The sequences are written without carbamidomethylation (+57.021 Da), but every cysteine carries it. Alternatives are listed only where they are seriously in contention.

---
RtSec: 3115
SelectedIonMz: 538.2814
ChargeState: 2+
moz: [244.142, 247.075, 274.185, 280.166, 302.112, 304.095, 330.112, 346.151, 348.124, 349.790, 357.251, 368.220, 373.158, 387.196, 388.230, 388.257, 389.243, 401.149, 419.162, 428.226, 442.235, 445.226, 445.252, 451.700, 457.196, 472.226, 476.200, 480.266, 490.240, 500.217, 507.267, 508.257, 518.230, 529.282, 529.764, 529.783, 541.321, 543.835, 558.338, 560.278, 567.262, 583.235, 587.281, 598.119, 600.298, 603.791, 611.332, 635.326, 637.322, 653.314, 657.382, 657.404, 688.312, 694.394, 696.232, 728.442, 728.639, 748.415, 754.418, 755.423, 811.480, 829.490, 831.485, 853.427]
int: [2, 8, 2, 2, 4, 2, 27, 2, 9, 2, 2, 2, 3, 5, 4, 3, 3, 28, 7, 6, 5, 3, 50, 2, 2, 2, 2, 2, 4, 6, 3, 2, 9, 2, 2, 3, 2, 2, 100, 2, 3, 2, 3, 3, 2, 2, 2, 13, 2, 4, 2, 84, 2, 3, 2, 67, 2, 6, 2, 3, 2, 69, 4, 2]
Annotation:
mz,ion
247.075,b2
274.185,y2
330.112,b3-H2O
348.124,b3
388.230,y3
401.149,b4-H2O
419.162,b4
428.226,y4-NH3
445.252,y4
500.217,b5-H2O
518.230,b5
529.282,precursor-H2O^2+
529.764,precursor-NH3^2+
529.783,precursor-H2O^2+ isotope
558.338,y5
657.404,y6
728.442,y7
811.480,y8-H2O
829.490,y8
Best candidate: DMTAVLGNVR
Probability correct: 99%
PTMs: none
Chemical formula: C44H78N14O15S
Mass error: -0.9 ppm
Intensity explained: 79%
Bond coverage: 7 of 9
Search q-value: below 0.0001
Observed mass: 1074.548 Da
Order not fixed by the main ion series: D1-M2, V9-R10

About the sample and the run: The sample was prepared from Adineta vaga. The sample: material: whole animal soluble protein extract. Digestion of the proteins employed trypsin. Data were collected on timsTOF Pro.